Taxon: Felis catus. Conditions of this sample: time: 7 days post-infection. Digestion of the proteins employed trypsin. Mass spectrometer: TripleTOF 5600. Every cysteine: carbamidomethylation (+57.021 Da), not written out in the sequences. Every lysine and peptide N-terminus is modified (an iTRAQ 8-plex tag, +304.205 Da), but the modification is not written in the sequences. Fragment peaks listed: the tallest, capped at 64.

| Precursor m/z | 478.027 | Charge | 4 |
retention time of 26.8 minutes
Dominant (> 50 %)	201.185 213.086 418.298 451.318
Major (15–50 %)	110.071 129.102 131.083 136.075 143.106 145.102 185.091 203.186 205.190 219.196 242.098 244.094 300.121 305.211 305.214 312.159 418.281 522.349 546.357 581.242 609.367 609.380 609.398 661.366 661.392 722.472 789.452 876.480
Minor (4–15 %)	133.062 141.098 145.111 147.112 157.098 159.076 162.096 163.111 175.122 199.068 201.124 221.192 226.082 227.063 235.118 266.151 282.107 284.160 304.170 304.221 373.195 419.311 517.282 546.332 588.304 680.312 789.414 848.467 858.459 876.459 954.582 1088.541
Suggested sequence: LQDQSPDVLSAK (high)
Modifications: only the fixed ones
Share of listed intensity explained: 34%
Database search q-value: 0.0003
From protein: Inter-alpha-trypsin inhibitor heavy chain 4 (ITIH4, A0ABI7XZM6)
Residues: 551-562
Organism: Felis catus
Stretches of unproven order: P6-D7
Labelled peaks: y1 at 451.32, y2 at 522.35, y3 at 609.38, y4 at 722.47, b1 at 418.30, b2 at 546.36, b3 at 661.39, b4 at 789.45, b5 at 876.48, b7 at 1088.54, b5-H2O at 858.46, internal-SPD-H2O at 282.11, internal-SPD at 300.12, internal-PDV at 312.16, intact tag at 305.21